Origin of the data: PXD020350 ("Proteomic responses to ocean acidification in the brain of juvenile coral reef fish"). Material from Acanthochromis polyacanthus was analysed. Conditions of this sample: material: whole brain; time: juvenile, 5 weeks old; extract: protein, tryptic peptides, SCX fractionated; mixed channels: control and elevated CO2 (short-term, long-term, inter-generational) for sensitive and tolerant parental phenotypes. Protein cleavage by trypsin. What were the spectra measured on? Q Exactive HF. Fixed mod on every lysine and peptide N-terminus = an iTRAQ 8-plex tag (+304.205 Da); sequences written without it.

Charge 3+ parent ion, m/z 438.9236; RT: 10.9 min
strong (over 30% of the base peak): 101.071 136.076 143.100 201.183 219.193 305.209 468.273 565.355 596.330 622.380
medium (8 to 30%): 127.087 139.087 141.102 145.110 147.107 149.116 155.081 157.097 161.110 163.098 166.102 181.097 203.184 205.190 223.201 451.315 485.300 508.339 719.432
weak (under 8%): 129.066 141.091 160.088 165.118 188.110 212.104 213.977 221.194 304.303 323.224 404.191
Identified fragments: y1 = 451.315, y2 = 508.339, y3 = 565.355, y4 = 622.380, y5 = 719.432, b1 = 468.273, b2 = 596.330, imm(Q) = 101.071, imm(Y) = 136.076, cleaved tag = 305.209
Putative peptide: YQPGGGK [high]
Chemical formula: C45[13C]14H95N15[15N]2O16
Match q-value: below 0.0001